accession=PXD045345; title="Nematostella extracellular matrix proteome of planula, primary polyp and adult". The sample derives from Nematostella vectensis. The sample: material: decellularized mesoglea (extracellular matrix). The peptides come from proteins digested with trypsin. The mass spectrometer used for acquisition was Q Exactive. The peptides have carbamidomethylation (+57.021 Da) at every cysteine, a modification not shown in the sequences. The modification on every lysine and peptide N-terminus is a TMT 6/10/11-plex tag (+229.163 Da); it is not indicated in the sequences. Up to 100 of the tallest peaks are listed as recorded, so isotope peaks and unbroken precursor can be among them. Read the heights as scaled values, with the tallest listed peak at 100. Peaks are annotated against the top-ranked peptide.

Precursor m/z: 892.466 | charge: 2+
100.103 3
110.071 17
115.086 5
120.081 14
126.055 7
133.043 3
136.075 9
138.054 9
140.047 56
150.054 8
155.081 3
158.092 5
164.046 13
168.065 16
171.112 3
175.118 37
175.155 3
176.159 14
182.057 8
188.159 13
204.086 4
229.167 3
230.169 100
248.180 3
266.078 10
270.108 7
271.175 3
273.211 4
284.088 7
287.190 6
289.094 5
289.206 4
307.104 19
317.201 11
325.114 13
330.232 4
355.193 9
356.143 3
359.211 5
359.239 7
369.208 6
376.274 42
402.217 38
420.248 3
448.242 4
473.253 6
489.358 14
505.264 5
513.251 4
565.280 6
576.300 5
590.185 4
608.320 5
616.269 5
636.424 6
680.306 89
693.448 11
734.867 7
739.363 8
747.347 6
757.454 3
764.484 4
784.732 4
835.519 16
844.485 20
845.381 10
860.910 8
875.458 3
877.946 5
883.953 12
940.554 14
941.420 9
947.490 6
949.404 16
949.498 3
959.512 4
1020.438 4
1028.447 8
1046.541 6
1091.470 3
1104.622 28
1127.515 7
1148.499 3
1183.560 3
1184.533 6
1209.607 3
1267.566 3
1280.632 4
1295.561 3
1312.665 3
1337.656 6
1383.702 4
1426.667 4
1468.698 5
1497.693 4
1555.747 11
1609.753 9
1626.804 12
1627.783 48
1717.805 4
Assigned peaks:
ion	m/z
F immonium	120.081
Y immonium	136.075
tag ion	230.169
int DPG	270.108
b1	287.190
y1	376.274
b2	402.217
y2	489.358
b3	565.280
y3	636.424
b4	680.306
y4	693.448
y5	764.484
y6	835.519
prec-NH3^2	883.953
b7	949.404
b8	1020.438
b9	1091.470
y9	1104.622
b10	1148.499
a11	1267.566
b11	1295.561
Possible peptides:
1. GDYDPGDAAGFIK	0.99
PTMs: only the fixed ones | Intensity explained: 41% | Backbone bonds with an ion: 10 of 12 | Source protein: Argininosuccinate synthase (NEMVEDRAFT_v1g173898, A7SSL8) | Residues: 384-396 | Taxon: Nematostella vectensis | Residues whose order the peaks leave open: P5-D7